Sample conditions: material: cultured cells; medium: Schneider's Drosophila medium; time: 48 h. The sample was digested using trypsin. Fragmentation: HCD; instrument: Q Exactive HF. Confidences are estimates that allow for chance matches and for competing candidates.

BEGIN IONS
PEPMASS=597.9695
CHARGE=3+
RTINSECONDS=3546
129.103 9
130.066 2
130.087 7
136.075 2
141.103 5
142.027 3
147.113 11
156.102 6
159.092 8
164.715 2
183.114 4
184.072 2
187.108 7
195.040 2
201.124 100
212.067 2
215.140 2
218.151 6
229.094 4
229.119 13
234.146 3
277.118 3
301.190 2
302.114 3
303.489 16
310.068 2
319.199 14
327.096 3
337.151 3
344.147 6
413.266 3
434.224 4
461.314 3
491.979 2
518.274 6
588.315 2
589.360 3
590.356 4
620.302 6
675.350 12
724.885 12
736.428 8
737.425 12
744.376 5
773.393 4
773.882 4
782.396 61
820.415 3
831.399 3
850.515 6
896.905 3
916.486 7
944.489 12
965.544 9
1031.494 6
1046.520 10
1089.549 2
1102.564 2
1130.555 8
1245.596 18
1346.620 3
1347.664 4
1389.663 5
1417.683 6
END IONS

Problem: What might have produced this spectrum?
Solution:
1. DIDVFRPESIWDTAK: 99%

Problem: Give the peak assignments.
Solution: {"147.113": "y1", "218.151": "y2", "319.199": "y3", "434.224": "y4", "620.302": "y5", "820.415": "y7", "1046.520": "y9", "675.350": "y11^2", "724.885": "y12^2", "782.396": "y13^2", "229.119": "b2", "344.147": "b3", "129.103": "y1-18", "130.087": "y1-17", "301.190": "y3-18", "773.393": "y13-18^2", "773.882": "y13-17^2", "201.124": "a2", "302.114": "internal WD", "518.274": "internal DVFR", "159.092": "W immonium"}

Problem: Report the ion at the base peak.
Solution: The signal at m/z 201.124 is annotated a2: the first 2 residues (DI), charge 1+, minus CO.

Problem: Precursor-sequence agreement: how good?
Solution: Theory gives m/z 597.9686; the error is then +1.5 ppm.

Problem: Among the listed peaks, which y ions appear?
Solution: y1, y2, y3, y4, y5, y7, y9, y11, y12 and y13.